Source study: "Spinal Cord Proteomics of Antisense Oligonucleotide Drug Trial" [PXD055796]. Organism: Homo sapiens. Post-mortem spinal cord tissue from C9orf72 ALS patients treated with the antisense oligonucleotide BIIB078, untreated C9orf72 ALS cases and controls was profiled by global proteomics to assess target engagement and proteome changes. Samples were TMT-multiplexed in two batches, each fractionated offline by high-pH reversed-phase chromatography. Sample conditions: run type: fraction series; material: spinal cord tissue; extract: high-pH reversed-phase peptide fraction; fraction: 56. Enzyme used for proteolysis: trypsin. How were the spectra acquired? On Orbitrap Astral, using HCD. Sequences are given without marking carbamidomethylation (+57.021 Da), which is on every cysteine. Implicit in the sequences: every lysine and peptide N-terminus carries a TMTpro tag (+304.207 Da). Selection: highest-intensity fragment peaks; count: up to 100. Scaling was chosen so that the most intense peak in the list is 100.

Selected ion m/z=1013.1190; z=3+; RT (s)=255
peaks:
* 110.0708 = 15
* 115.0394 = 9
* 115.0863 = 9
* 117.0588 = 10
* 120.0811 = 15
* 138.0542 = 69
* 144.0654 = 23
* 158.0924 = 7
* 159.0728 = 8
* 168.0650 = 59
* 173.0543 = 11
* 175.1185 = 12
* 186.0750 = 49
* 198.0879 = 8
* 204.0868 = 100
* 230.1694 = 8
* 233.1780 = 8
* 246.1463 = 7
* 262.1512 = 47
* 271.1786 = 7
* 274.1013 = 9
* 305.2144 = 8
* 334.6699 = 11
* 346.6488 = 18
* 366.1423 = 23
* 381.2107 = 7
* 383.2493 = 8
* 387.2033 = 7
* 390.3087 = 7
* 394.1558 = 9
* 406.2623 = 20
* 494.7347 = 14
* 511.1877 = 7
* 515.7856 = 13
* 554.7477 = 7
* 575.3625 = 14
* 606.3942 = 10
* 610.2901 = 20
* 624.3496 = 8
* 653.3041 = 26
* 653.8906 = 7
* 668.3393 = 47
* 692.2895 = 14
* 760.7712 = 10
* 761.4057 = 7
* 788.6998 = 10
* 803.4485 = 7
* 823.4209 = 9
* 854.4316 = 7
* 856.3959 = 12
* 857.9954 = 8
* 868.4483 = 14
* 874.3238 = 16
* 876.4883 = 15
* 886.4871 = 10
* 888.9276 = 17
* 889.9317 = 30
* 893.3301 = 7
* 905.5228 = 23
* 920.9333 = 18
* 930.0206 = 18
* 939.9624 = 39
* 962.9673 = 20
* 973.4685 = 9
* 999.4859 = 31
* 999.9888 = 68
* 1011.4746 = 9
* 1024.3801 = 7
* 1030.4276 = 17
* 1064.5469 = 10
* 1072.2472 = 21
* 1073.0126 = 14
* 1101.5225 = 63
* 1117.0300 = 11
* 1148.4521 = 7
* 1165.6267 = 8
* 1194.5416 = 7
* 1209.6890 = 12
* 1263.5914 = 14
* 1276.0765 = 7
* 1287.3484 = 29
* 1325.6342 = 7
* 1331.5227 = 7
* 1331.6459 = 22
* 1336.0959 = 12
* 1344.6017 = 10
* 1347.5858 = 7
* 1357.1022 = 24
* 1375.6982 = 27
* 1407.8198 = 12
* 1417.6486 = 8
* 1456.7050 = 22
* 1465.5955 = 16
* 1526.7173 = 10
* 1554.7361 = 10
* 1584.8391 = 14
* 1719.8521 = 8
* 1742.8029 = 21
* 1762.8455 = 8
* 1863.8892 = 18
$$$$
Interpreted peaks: 175.1185 is y1, 262.1512 is y2, 668.3393 is y6, 334.6699 is y6^2+, 973.4685 is y9, 1101.5225 is y10, 1344.6017 is y12, 823.4209 is b4, 158.0924 is y1-NH3, 138.0542 is HexNAc fragment oxonium, 144.0654 is HexNAc fragment oxonium, 168.0650 is HexNAc-2H2O oxonium, 186.0750 is HexNAc-H2O oxonium, 204.0868 is HexNAc oxonium, 366.1423 is HexHexNAc oxonium, 788.6998 is Y3^3+, 999.9888 is Y1^2+, 1073.0126 is Y1+Fuc^2+, 1263.5914 is Y4^2+, 120.0811 is imm(F), 305.2144 is intact tag
Top hit: FEN[Glycan:HexNAc3Hex3Fuc1]QTGFPPPDSR
P(correct): 0.90
Calculated monoisotopic mass: 3036.3407 Da | Matched intensity: 39% | Backbone bonds with an ion: 6 of 12 | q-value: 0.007 | Taxon: Homo sapiens | Precursor neutral mass: 3036.335 Da | Stretches of unproven order: E2-N3, T5-F7, P8-D11